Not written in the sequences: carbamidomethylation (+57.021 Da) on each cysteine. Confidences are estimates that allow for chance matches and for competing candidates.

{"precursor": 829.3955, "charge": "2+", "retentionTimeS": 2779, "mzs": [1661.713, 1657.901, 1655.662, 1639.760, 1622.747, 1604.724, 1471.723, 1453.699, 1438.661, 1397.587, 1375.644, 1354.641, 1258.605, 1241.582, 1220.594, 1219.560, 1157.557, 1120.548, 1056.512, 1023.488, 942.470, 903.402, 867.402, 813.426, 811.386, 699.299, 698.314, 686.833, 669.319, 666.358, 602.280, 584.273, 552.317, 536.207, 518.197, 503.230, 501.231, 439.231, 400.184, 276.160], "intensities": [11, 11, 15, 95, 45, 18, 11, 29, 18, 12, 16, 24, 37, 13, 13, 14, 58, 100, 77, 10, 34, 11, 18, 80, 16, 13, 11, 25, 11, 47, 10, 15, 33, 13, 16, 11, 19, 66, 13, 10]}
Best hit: GEVNTTNEFNIYTR
How sure: 99%
Modified residues: none
Error: +1.3 ppm
Matched intensity: 57%
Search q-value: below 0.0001
Residues whose order the peaks leave open: G1-E2, Y12-R14
Peak assignments:
439.231 → y3
552.317 → y4
666.358 → y5
813.426 → y6
942.470 → y7
1056.512 → y8
1157.557 → y9
1258.605 → y10
686.833 → y11^2+
1471.723 → y12
400.184 → b4
501.231 → b5
602.280 → b6
1219.560 → b11
1241.582 → y10-NH3
1354.641 → y11-H2O
1453.699 → y12-H2O
584.273 → b6-H2O
698.314 → b7-H2O
699.299 → b7-NH3

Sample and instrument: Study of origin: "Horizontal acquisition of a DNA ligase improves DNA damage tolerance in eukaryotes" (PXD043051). The sample was taken from Adineta vaga. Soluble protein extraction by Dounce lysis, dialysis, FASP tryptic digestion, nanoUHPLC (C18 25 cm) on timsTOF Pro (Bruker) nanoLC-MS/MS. Proteins were cut into peptides with trypsin. Recorded on timsTOF Pro.